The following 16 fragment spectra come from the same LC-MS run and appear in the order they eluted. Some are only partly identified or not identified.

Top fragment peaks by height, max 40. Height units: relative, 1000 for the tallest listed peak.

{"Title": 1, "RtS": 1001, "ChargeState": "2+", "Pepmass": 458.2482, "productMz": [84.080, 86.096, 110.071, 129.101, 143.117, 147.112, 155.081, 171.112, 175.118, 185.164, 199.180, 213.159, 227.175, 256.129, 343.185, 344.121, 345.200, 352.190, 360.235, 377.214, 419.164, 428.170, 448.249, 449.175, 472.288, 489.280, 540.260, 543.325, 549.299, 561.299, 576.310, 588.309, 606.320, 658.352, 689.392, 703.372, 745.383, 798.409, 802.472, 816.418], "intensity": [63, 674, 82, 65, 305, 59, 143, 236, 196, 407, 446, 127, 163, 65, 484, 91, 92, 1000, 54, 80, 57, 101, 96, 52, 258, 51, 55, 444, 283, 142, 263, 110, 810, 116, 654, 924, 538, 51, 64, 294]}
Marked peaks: 175.118 is y1; 472.288 is y4; 543.325 is y5; 658.352 is y6; 745.383 is y7; 816.418 is y8; 171.112 is b2; 798.409 is y8-H2O; 143.117 is a2; 86.096 is imm L/I
Match: VASDAPLSR [very strong, 99%]
Matched intensity: 31%
Order not shown by the fragments: P6-S8
Likely interfering peptide: LVPGTATTR/2 at m/z 458.27, with 213.159 is b2; 377.214 is y3; 448.249 is y4; 549.299 is y5; 606.320 is y6; 703.372 is y7

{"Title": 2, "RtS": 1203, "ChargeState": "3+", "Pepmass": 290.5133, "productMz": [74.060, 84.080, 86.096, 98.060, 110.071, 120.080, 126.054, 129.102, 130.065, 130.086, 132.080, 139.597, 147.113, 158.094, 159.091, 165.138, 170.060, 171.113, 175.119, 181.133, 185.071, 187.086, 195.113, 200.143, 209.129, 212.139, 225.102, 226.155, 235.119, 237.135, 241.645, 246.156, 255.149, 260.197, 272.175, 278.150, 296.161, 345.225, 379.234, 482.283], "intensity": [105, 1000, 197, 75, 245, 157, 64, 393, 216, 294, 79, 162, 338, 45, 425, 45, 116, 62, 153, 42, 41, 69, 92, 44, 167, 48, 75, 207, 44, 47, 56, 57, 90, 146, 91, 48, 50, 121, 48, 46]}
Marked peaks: 147.113 is y1; 74.060 is y1²⁺; 260.197 is y2; 226.155 is b2; 129.102 is y1-H2O; 130.086 is y1-NH3; 209.129 is b2-NH3; 278.150 is internal PPT-H2O; 296.161 is internal PPT; 84.080 is imm K-NH3; 86.096 is imm L/I; 159.091 is imm W
Match: KPPTWLK [strong, 85%]
Matched intensity: 58%
Order not shown by the fragments: K1-P2, P3-W5

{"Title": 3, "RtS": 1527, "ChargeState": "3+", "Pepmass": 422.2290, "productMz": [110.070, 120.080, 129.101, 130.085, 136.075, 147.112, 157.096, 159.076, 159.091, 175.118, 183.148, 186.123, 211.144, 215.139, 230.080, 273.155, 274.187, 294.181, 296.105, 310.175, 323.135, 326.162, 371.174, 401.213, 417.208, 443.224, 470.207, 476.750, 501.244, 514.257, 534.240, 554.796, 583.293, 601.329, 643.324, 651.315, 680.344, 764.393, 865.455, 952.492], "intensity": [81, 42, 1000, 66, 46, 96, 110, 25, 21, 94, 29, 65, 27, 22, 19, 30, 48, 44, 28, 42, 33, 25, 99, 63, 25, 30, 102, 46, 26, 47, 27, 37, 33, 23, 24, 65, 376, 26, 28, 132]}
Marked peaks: 147.112 is y1; 310.175 is y2; 470.207 is y3; 583.293 is y4; 680.344 is y5; 865.455 is y7; 952.492 is y8; 476.750 is y8²⁺; 554.796 is y10²⁺; 157.096 is b2; 130.085 is y1-NH3; 129.101 is a2; 186.123 is a3; 183.148 is internal PL-CO; 211.144 is internal PL; 273.155 is internal SGK; 371.174 is internal PLC[+57.0215]; 534.240 is internal PLC[+57.0215]Y; 136.075 is imm Y
Match: GVGVSGKPLC[+57.0215]YK [very strong, 99%]
Matched intensity: 75%
Order not shown by the fragments: G1-V2, G3-V4, G6-K7

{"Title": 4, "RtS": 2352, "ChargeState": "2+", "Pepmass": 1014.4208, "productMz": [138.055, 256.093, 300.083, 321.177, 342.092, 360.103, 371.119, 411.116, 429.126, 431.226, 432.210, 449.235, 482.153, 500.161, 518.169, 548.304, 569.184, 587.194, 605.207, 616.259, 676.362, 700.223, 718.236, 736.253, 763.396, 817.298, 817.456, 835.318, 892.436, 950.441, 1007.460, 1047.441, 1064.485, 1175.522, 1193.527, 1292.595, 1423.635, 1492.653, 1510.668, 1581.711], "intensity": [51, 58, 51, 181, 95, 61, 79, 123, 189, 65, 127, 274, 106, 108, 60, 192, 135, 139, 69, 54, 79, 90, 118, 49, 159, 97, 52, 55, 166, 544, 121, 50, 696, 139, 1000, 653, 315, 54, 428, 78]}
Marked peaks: 321.177 is y3; 449.235 is y4; 548.304 is y5; 676.362 is y6; 763.396 is y7; 892.436 is y8; 1007.460 is y9; 1064.485 is y10; 1193.527 is y11; 1292.595 is y12; 1423.635 is y13; 1510.668 is y14; 1581.711 is y15; 360.103 is b3; 518.169 is b5; 605.207 is b6; 835.318 is b8; 431.226 is y4-H2O; 432.210 is y4-NH3; 1175.522 is y11-H2O; 1492.653 is y14-H2O; 342.092 is b3-H2O; 429.126 is b4-H2O; 500.161 is b5-H2O; 587.194 is b6-H2O; 718.236 is b7-H2O; 817.298 is b8-H2O
Match: EDDSASMVEGDESQVQSSK [very strong, 99%]
Matched intensity: 80%
Order not shown by the fragments: E1-D3, S17-K19

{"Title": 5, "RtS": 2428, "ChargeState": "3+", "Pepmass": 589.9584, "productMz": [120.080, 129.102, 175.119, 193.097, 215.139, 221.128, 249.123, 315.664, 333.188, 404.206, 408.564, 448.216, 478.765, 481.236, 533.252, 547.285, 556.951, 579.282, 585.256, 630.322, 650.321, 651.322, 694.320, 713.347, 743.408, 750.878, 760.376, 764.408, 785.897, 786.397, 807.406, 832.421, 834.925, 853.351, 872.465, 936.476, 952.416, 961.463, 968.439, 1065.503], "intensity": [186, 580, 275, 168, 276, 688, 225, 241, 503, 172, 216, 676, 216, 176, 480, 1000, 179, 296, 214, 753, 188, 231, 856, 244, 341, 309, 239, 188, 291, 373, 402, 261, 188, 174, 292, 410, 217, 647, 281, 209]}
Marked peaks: 175.119 is y1; 333.188 is y3; 448.216 is y4; 547.285 is y5; 694.320 is y6; 807.406 is y7; 404.206 is y7²⁺; 533.252 is y9²⁺; 760.376 is y13²⁺; 249.123 is b2; 832.421 is b7; 961.463 is b8; 481.236 is b8²⁺; 630.322 is y6-CH4SO; 743.408 is y7-CH4SO; 221.128 is a2; 585.256 is internal PTQEE; 120.080 is imm F
Match: TFKPTQEEIM[+15.9949]VDSAR [very strong, 99%]
Matched intensity: 58%
Order not shown by the fragments: T1-F2, K3-Q6, S13-A14

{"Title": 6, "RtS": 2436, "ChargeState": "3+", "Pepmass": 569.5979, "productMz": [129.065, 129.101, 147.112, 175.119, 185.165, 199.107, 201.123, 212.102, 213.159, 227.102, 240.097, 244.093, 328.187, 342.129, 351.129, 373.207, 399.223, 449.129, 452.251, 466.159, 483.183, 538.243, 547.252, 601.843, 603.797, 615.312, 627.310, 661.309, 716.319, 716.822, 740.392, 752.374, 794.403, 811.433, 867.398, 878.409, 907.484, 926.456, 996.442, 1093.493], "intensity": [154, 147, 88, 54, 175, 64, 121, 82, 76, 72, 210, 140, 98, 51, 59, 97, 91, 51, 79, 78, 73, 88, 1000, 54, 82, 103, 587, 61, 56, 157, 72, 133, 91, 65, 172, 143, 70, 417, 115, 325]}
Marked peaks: 147.112 is y1; 452.251 is y4; 615.312 is y5; 752.374 is y6; 867.398 is y7; 996.442 is y8; 1093.493 is y9; 547.252 is y9²⁺; 603.797 is y10²⁺; 661.309 is y11²⁺; 129.101 is y1-H2O; 538.243 is y9-H2O²⁺; 716.822 is y12-NH3²⁺; 240.097 is b2-H2O; 483.183 is b4-H2O; 199.107 is internal PE-CO; 227.102 is internal PE; 244.093 is internal QD; 342.129 is internal PED
Match: EQQDLPEDHYGTFK [strong, 90%]
Matched intensity: 54%
Order not shown by the fragments: E1-Q3, G11-F13
Likely interfering peptide: IVDALPPEER/2 at m/z 569.81, with 175.119 is y1; 213.159 is b2; 328.187 is b3; 399.223 is b4; 627.310 is y5; 740.392 is y6; 811.433 is y7; 926.456 is y8

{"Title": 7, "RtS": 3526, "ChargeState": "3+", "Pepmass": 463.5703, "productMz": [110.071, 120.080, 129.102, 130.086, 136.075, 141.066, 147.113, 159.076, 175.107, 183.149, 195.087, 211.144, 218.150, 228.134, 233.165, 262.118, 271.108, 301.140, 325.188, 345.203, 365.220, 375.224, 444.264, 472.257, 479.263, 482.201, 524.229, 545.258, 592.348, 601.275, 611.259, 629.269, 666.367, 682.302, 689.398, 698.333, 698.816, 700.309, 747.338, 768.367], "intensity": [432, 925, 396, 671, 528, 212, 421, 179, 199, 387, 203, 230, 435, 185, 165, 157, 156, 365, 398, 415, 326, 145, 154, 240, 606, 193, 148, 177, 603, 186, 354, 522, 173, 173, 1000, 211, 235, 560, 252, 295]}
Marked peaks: 147.113 is y1; 218.150 is y2; 365.220 is y3; 479.263 is y4; 592.348 is y5; 689.398 is y6; 345.203 is y6²⁺; 482.201 is b5; 629.269 is b6; 700.309 is b7; 129.102 is y1-H2O; 130.086 is y1-NH3; 611.259 is b6-H2O; 682.302 is b7-H2O; 159.076 is a2; 601.275 is a6; 183.149 is internal PL-CO; 195.087 is internal GH; 211.144 is internal PL; 228.134 is internal LN; 262.118 is internal NF; 325.188 is internal PLN; 472.257 is internal PLNF; 110.071 is imm H; 120.080 is imm F
Match: ADGHTFAPLNFAK [very strong, 99%]
Matched intensity: 75%
Order not shown by the fragments: A1-T5

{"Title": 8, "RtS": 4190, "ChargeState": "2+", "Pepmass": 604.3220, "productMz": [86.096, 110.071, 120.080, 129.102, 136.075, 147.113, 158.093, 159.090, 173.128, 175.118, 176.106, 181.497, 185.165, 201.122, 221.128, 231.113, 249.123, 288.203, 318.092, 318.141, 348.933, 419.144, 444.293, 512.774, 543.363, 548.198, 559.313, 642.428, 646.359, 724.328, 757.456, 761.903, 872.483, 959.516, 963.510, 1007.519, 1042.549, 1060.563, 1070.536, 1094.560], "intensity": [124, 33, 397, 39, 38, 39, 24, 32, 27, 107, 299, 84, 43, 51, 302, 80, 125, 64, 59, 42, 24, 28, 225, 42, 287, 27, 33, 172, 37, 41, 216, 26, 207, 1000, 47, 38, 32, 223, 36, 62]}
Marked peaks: 175.118 is y1; 288.203 is y2; 444.293 is y4; 543.363 is y5; 642.428 is y6; 757.456 is y7; 872.483 is y8; 959.516 is y9; 1060.563 is y10; 249.123 is b2; 158.093 is y1-NH3; 1042.549 is y10-H2O; 231.113 is b2-H2O; 318.141 is b3-H2O; 548.198 is b5-H2O; 221.128 is a2; 318.092 is internal SDD; 419.144 is internal TSDD; 86.096 is imm L/I; 120.080 is imm F
Match: FTSDDVVGVLR [very strong, 99%]
Matched intensity: 78%
Order not shown by the fragments: G8-V9

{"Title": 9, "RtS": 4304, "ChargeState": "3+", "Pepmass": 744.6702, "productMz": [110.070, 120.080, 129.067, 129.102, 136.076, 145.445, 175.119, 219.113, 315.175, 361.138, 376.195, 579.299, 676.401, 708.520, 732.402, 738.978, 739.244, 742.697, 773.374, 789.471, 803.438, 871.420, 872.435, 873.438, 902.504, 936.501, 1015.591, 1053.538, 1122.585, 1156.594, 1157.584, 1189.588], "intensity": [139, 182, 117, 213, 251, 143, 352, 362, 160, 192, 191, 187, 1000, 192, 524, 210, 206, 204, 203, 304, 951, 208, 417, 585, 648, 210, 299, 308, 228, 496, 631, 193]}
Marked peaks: 175.119 is y1; 676.401 is y6; 789.471 is y7; 936.501 is y8; 1122.585 is y10
Match: MSAM[+15.9949]DNASTNAGEM[+15.9949]ISSLTLR [weak, 55%]; M[+15.9949]SAMDNASTNAGEM[+15.9949]ISSLTLR [very weak, 35%]
Too few site-determining ions to place the modification firmly.

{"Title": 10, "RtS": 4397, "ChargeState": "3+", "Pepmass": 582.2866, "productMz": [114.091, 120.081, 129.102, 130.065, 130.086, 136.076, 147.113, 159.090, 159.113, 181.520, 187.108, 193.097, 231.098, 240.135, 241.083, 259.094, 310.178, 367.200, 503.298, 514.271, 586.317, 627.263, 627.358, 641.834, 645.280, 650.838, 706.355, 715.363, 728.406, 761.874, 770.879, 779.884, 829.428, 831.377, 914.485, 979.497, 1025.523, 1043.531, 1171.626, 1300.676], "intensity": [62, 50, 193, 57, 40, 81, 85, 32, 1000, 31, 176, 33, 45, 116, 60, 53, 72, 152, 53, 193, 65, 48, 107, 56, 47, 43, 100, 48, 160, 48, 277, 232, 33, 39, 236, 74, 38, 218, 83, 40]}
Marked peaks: 147.113 is y1; 310.178 is y2; 367.200 is y3; 514.271 is y4; 627.358 is y5; 728.406 is y6; 914.485 is y7; 1043.531 is y8; 1171.626 is y9; 586.317 is y9²⁺; 1300.676 is y10; 650.838 is y10²⁺; 715.363 is y11²⁺; 779.884 is y12²⁺; 829.428 is y13²⁺; 187.108 is b2; 831.377 is b7; 129.102 is y1-H2O; 130.086 is y1-NH3; 1025.523 is y8-H2O; 641.834 is y10-H2O²⁺; 706.355 is y11-H2O²⁺; 770.879 is y12-H2O²⁺; 159.113 is a2; 231.098 is internal EE-CO; 241.083 is internal EE-H2O; 259.094 is internal EE; 120.081 is imm F; 136.076 is imm Y; 159.090 is imm W
Match: SVEEEKEWTLFGYK [very strong, 99%]
Matched intensity: 88%
Order not shown by the fragments: none

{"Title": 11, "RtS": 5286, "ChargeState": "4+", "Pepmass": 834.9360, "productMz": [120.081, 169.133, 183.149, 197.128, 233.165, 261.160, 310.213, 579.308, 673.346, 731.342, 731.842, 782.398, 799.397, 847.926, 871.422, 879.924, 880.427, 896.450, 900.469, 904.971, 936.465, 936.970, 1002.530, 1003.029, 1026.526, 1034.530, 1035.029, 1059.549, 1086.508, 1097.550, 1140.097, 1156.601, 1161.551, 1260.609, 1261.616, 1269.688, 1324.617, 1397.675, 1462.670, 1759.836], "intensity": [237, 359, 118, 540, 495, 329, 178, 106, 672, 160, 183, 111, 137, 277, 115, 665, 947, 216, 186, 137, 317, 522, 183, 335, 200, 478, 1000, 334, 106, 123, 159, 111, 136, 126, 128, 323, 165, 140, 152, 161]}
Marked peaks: 673.346 is y5; 900.469 is y8; 1161.551 is y10; 1324.617 is y11; 731.342 is y12²⁺; 879.924 is y15²⁺; 936.465 is y16²⁺; 1034.530 is y18²⁺; 1002.530 is y27³⁺; 261.160 is b2; 1059.549 is b10; 1156.601 is b11; 1269.688 is b12; 1097.550 is y10-CH4SO; 1260.609 is y11-CH4SO; 1397.675 is y12-CH4SO; 847.926 is y15-CH4SO²⁺; 871.422 is y15-NH3²⁺; 233.165 is a2; 169.133 is internal PV-CO; 197.128 is internal PV; 310.213 is internal IPV; 120.081 is imm F; 731.842 is y12²⁺+i; 880.427 is y15²⁺+i; 936.970 is y16²⁺+i; 1035.029 is y18²⁺+i; 1261.616 is y11-CH4SO+i
Match: IFAGVNAEKEPIPVLPTVHYNM[+15.9949]GGIPTNWR [strong, 90%]
Matched intensity: 83%
Order not shown by the fragments: I1-F2, G4-E10, P13-V14, P16-V18, N21-M22, G23-I25, P26-R30

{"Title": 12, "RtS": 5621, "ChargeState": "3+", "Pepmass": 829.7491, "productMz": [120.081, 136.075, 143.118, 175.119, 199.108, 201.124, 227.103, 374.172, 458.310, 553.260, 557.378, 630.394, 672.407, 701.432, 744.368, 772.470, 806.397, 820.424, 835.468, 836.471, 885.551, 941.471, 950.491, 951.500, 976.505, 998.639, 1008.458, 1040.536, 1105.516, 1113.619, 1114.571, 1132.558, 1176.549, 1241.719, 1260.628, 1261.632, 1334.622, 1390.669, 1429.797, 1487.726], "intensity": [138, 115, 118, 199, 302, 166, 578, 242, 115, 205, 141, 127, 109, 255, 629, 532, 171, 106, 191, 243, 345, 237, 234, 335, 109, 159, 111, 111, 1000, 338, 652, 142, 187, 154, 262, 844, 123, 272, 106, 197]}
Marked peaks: 175.119 is y1; 806.397 is y7; 1008.458 is y9; 1105.516 is y10; 553.260 is y10²⁺; 1176.549 is y11; 1334.622 is y13; 941.471 is b11; 1040.536 is b12; 120.081 is imm F
Match: LNAASGAALGDVISAAPSDC[+57.0215]PFGGLR [strong, 90%]
Matched intensity: 23%
Order not shown by the fragments: L1-D11, S14-A15, S18-D19, C20-L25

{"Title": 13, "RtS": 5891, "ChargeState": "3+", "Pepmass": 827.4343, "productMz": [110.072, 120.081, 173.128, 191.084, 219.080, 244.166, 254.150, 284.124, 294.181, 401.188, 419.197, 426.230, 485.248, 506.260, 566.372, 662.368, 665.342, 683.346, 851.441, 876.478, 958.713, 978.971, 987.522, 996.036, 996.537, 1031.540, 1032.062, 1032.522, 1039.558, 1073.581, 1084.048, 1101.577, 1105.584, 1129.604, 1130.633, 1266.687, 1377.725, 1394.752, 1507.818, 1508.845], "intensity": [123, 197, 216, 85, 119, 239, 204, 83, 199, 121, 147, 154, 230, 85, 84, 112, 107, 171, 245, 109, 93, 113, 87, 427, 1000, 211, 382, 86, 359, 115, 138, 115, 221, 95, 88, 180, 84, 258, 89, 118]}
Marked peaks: 294.181 is y2; 506.260 is y4; 662.368 is y5; 876.478 is y7; 1039.558 is y8; 1266.687 is y10; 1394.752 is y11; 1507.818 is y12; 996.036 is y17²⁺; 1031.540 is y18²⁺; 419.197 is b4; 1377.725 is y11-NH3; 987.522 is y17-NH3²⁺; 254.150 is b3-H2O; 401.188 is b4-H2O; 244.166 is a3; 191.084 is internal M[+15.9949]A-CO; 219.080 is internal M[+15.9949]A; 284.124 is internal PAD; 120.081 is imm F; 996.537 is y17²⁺+i
Match: ASIM[+15.9949]APADSLIQNIYTIRPDFK [strong, 90%]
Matched intensity: 60%
Order not shown by the fragments: A1-M4, P6-L10, N13-I14, T16-I17, P19-D20, F21-K22

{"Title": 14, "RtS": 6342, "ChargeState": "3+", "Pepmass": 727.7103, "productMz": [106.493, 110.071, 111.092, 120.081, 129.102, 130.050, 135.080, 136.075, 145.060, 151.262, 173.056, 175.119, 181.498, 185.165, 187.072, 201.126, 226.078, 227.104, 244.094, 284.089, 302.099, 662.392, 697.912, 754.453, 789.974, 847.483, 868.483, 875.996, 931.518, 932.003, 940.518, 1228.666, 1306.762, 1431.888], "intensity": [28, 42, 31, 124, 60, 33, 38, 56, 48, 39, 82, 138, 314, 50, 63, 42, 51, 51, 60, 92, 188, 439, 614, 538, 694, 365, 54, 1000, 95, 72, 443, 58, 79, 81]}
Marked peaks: 175.119 is y1; 662.392 is y12²⁺; 697.912 is y13²⁺; 754.453 is y14²⁺; 789.974 is y15²⁺; 847.483 is y16²⁺; 875.996 is y17²⁺; 940.518 is y18²⁺; 173.056 is b2; 302.099 is b3; 1306.762 is y12-NH3; 931.518 is y18-H2O²⁺; 932.003 is y18-NH3²⁺; 284.089 is b3-H2O; 145.060 is a2; 187.072 is internal GE; 227.104 is internal PE; 244.094 is internal GDA
Match: DGEEGDALAPEVVALEAALRR [strong, 90%]
Matched intensity: 82%
Order not shown by the fragments: D1-G2, P10-R20

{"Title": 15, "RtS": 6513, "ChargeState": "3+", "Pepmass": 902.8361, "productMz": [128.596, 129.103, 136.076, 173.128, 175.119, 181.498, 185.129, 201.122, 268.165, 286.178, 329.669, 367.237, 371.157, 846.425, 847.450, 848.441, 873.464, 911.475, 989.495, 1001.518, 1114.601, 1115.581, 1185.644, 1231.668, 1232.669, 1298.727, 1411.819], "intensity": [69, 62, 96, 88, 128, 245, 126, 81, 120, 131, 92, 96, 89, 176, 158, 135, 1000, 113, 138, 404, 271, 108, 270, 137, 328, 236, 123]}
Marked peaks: 175.119 is y1; 873.464 is y7; 1001.518 is y8; 1114.601 is y9; 1185.644 is y10; 1298.727 is y11; 1411.819 is y12; 185.129 is b2; 286.178 is b3; 268.165 is b3-H2O; 367.237 is b4-H2O; 173.128 is internal TV-CO; 201.122 is internal TV
Match: ALTVSSPAAQQQLLLAIQPC[+57.0215]LSQLR [strong, 90%]
Matched intensity: 61%
Order not shown by the fragments: A1-L2, V4-L13, P19-L24

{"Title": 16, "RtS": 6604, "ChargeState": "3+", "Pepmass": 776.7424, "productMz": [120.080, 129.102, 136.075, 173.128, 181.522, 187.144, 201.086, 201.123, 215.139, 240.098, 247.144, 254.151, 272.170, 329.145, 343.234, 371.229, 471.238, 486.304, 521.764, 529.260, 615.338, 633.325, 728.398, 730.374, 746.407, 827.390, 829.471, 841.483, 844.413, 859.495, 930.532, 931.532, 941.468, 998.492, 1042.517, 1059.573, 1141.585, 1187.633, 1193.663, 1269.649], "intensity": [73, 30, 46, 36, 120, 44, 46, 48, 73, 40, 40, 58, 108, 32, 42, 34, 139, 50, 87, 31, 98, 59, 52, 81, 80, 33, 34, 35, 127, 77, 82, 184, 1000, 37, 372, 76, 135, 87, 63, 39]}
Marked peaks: 272.170 is y2; 486.304 is y4; 730.374 is y6; 844.413 is y7; 941.468 is y8; 471.238 is y8²⁺; 1042.517 is y9; 521.764 is y9²⁺; 1141.585 is y10; 1269.649 is y11; 215.139 is b2; 371.229 is b4; 633.325 is b6; 746.407 is b7; 859.495 is b8; 930.532 is b9; 1059.573 is b10; 1187.633 is b11; 827.390 is y7-NH3; 254.151 is b3-H2O; 728.398 is b7-H2O; 841.483 is b8-H2O; 187.144 is a2; 343.234 is a4; 173.128 is internal VT-CO; 201.086 is internal AE; 201.123 is internal VT; 247.144 is internal VF; 329.145 is internal AEQ; 120.080 is imm F
Match: LTGVFDLLAEQVTPNDETLPR [very strong, 99%]
Matched intensity: 83%
Order not shown by the fragments: L1-T2, G3-V4, F5-D6, D16-E17, T18-L19, P20-R21

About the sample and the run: The sample material stems from Toxoplasma gondii ME49. Bead-bound proteins boiled in reducing buffer, partly separated on 12% Bis-Tris gel, Coomassie-stained, excised, reduced, alkylated, trypsin-digested in gel; 2 h C18 nanoLC on Orbitrap Eclipse, data-dependent HCD MS2. Sample conditions: strain: ME49; extract: in-gel tryptic digest. Proteolysis was carried out with trypsin. Data acquired on Orbitrap Eclipse.